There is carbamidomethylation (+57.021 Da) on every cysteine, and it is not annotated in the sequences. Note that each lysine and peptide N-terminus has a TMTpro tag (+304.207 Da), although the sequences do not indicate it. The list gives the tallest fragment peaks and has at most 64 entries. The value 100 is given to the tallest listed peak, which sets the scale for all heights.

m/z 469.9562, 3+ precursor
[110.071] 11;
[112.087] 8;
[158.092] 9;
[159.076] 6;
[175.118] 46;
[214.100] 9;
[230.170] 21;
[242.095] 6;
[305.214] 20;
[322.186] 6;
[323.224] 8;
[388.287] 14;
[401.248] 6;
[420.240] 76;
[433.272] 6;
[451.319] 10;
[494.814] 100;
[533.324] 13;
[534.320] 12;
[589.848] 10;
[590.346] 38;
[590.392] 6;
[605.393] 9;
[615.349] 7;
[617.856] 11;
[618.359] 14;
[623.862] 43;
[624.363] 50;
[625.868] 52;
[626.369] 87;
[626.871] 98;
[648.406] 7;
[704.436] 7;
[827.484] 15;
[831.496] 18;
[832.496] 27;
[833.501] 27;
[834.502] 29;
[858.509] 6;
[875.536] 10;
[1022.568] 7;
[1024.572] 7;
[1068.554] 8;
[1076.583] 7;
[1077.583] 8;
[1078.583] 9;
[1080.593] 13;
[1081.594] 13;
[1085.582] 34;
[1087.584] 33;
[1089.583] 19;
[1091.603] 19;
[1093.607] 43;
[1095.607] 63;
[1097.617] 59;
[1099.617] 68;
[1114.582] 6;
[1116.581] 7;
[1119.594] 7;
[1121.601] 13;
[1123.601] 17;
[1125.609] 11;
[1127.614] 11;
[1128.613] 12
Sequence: DIGPNKR (confidence 95%)
Modified residues: only the fixed ones
Cleavages seen: 4 of 6
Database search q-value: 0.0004
From protein: Heat shock-related 70 kDa protein 2 (HSPA2, P54652)
Location: 255-261
Stretches of unproven order: P4-K6
Matched peaks: 175.118 = y1 +R | 875.536 = y5 | 494.814 = y6++ +I | 420.240 = b1 +D | 533.324 = b2 +I | 590.346 = b3 +G | 158.092 = y1-NH3 | 590.392 = y2-NH3 | 704.436 = y3-NH3 | 401.248 = y4-NH3++ | 858.509 = y5-NH3 | 112.087 = immonium R-NH3 | 305.214 = intact tag

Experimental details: organism=Homo sapiens. The digest was prepared with trypsin. These are HCD spectra acquired on Orbitrap Exploris 480.